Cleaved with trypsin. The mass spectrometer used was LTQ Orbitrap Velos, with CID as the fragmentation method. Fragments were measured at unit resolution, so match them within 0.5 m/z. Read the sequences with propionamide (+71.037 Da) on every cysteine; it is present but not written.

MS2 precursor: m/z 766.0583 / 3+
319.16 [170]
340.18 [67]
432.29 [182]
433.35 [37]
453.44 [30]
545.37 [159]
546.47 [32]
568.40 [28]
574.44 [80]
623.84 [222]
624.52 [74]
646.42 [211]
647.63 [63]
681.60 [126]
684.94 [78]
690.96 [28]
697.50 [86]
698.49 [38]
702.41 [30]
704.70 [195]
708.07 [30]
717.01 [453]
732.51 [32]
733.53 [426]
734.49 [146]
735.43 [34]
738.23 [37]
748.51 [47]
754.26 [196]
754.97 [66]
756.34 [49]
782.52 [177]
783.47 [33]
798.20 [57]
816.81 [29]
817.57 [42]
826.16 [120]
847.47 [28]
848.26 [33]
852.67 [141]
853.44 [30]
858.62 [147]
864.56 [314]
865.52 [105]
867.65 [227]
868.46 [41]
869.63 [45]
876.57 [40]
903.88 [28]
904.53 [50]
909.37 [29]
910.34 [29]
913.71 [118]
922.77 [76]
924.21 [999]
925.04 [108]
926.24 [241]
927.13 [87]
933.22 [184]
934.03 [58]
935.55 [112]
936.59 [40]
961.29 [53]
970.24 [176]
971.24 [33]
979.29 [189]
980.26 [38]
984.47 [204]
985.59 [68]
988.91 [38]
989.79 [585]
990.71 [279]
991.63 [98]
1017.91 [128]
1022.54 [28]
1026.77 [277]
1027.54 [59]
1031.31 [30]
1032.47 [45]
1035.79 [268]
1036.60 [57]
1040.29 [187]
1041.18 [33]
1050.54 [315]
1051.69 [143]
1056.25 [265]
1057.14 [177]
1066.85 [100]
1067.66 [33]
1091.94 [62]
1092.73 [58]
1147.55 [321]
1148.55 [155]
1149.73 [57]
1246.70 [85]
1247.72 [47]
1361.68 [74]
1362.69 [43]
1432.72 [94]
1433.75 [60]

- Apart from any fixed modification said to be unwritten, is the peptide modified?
  No, none.

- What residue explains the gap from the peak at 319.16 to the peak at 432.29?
  Observed difference: 113.13. Matching residue: leucine or isoleucine (L/I). Residue mass: 113.08.

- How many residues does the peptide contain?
  Peptide length = 21 residues.

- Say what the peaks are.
  319.16 = y3, 432.29 = y4, 545.37 = y5, 646.42 = y6, 733.53 = y7, 864.56 = y8, 935.55 = y9, 1050.54 = y10, 979.29 = y18++, 1035.79 = y19++, 340.18 = b3, 453.44 = b4, 568.40 = b5, 984.47 = b9, 1147.55 = b10, 574.44 = b10++, 1246.70 = b11, 623.84 = b11++, 1361.68 = b12, 681.60 = b12++, 1432.72 = b13, 717.01 = b13++, 782.52 = b14++, 826.16 = b15++, 876.57 = b16++, 933.22 = b17++, 989.79 = b18++, 1040.29 = b19++, 847.47 = y8-NH3, 867.65 = b16-H2O++, 924.21 = b17-H2O++, 433.35 = y4 isotope, 546.47 = y5 isotope, 734.49 = y7 isotope, 865.52 = y8 isotope, 936.59 = y9 isotope, 985.59 = b9 isotope, 1051.69 = y10 isotope, 1148.55 = b10 isotope, 1247.72 = b11 isotope, 1362.69 = b12 isotope, 1433.75 = b13 isotope

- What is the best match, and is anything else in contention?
  ILIIDDDADYVDAMSTLLTAK
Confidence in the match: 0.99

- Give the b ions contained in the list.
  b3, b4, b5, b9, b10, b11, b12, b13, b14, b15, b16, b17, b18 and b19.

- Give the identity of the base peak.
  The peak at m/z 924.21 is assigned to b17-H2O++, which represents the first 17 residues (ILIIDDDADYVDAMSTL), charge 2+ after loss of water.

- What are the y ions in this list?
  y3, y4, y5, y6, y7, y8, y9, y10, y18 and y19.

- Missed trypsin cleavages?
  There are none.